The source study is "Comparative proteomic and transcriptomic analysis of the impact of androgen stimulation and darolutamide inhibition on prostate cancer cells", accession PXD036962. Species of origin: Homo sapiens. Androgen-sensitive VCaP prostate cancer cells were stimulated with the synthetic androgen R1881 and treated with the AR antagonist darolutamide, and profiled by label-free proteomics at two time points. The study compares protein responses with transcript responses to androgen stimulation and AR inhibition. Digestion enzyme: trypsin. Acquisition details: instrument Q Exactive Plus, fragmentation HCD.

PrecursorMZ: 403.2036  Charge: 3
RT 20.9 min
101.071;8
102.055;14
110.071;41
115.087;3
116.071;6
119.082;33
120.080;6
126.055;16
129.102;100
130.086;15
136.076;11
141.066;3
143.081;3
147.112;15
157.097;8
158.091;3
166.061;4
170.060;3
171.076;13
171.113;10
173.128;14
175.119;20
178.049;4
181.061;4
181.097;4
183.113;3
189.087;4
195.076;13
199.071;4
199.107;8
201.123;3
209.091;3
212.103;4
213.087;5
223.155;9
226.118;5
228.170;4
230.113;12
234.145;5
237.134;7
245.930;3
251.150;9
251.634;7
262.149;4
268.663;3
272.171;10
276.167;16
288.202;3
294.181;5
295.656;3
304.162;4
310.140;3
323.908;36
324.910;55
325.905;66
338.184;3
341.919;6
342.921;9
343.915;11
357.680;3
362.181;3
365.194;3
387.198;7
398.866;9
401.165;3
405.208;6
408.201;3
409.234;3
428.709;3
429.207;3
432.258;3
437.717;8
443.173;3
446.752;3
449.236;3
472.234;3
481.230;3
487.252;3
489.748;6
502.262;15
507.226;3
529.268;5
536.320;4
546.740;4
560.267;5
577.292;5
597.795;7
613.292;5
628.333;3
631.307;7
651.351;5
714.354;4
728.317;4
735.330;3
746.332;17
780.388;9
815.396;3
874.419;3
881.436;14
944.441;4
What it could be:
* TQPTEDNKFK (confidence 0.90)
Modified residues: none | Chemical formula: C52H82N14O19 | Mass error: +0.7 ppm | Intensity explained: 25% | Backbone bonds with an ion: 7 of 9 | Organism: Homo sapiens | Order not fixed by the main ion series: T1-Q2, N7-K8
Identified fragments: y_1+ (147.112) | y_2+ (294.181) | y_4+ (536.320) | y_4++ (268.663) | y_5+ (651.351) | y_6+ (780.388) | y_7+ (881.436) | y_8++ (489.748) | b_2+ (230.113) | y_1-H2O+ (129.102) | y_1-NH3+ (130.086) | y_8-NH3++ (481.230) | b_2-H2O+ (212.103) | b_2-NH3+ (213.087) | b_3-NH3+ (310.140) | imm. Q (101.071) | imm. E (102.055) | imm. F (120.080)
Likely co-fragmented peptide: IHNPDEPETR/3 at m/z 403.19, with y_1+ (175.119) | b_2+ (251.150) | y_2+ (276.167) | b_3+ (365.194) | y_3+ (405.208) | y_4+ (502.262) | y_5+ (631.307) | y_6+ (746.332)